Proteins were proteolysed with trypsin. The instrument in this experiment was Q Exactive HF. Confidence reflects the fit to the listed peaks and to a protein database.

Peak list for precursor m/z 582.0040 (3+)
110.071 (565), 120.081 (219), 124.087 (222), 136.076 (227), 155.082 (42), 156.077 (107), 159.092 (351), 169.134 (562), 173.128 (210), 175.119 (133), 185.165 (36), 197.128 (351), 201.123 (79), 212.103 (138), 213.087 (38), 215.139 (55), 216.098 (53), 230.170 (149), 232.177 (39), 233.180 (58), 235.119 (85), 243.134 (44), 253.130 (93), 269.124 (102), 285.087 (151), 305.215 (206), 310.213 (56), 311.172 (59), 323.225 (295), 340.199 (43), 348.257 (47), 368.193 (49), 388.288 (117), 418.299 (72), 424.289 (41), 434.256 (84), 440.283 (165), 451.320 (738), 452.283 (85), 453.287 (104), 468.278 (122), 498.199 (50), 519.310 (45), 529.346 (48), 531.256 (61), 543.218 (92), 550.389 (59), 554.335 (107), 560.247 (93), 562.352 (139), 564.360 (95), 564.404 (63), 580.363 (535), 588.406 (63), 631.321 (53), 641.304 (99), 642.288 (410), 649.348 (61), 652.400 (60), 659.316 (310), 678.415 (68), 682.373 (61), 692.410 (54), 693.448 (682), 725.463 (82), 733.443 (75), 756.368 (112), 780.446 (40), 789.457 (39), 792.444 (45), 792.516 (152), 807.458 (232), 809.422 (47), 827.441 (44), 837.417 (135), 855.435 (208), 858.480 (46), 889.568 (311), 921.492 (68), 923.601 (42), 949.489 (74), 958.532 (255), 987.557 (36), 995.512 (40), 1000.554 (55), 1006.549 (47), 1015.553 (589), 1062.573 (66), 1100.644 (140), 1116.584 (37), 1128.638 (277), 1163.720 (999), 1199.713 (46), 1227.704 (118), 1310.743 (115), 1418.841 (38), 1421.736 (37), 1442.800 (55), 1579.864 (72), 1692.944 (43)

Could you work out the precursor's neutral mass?
The calculation (m/z − 1.00728) × 3 returns 1742.990 Da.

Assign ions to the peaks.
  451.320 y_1
  693.448 y_3
  580.363 y_2
  642.288 b_6-NH3
  889.568 y_5
  659.316 b_6
  136.076 imm. Y
  855.435 b_8
  305.215 whole tag
  792.516 y_4
  562.352 y_2-H2O
  756.368 b_7
  269.124 internal-GPN
  641.304 b_6-H2O
  560.247 b_5
  543.218 b_5-NH3
  311.172 internal-PNV
  310.213 internal-PVL
  631.321 a_6
  368.193 internal-GPNV
  827.441 a_8

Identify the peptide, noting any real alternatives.
QYGPNVPVPVLEK(tmtpro)
ID confidence: confident

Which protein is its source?
von Willebrand factor A domain-containing protein 8 (Vwa8, A0A0G2K3W1), residues 941 to 953; it is shared, with other genes numbering 1.